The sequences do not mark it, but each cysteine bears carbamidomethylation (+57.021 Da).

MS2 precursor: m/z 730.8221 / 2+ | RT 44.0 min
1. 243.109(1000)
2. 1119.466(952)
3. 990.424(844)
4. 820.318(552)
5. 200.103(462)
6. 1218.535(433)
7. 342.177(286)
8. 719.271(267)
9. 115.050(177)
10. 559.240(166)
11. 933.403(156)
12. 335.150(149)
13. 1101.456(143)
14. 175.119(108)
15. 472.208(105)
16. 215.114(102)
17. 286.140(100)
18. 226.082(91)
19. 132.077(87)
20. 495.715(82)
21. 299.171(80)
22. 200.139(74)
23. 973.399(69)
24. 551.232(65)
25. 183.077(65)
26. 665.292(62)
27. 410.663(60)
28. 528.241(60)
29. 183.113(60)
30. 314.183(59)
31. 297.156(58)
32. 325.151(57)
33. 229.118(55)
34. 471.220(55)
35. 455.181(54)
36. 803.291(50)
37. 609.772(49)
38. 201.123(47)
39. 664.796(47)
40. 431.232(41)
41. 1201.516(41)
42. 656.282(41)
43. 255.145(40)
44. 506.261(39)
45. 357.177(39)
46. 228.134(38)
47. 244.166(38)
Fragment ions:
ion	m/z
y1	175.119
y2	335.150
y3	472.208
y4	559.240
y5	719.271
y6	820.318
y6++	410.663
y7	933.403
y8	990.424
y8++	495.715
y9	1119.466
y10	1218.535
y10++	609.772
b1	115.050
b2	243.109
b3	342.177
b4	471.220
b5	528.241
y3-NH3	455.181
y6-NH3	803.291
y8-NH3	973.399
y9-H2O	1101.456
y9-H2O++	551.232
y10-NH3	1201.516
y11-H2O++	664.796
y11-NH3++	665.292
b2-NH3	226.082
b3-NH3	325.151
a2	215.114
a3	314.183
QV-CO internal	200.139
VE-CO internal	201.123
QV internal	228.134
VE internal	229.118
VEG internal	286.140
QVE internal	357.177
Candidates, best first:
* (carb)-AQVEGLTCSHCR - 99%
Mods: carbamylation on the N-terminus; Calculated monoisotopic mass: 1459.6296 Da; Precursor mass error: +0.0 ppm; From protein: Basement membrane-specific heparan sulfate proteoglycan core protein (HSPG2, P98160); Protein's organism: Homo sapiens; Observed mass: 1459.630 Da; Order taken from the database: none

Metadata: Origin (species): Homo sapiens. Sample conditions: clinical group: histologically normal; time: fetal; material: placenta; extract: basic reversed-phase peptide fractionation; method: basic reversed-phase fractionation, LTQ Orbitrap Elite; fraction: 22. Cleaved with trypsin. Ion dissociation was performed by HCD.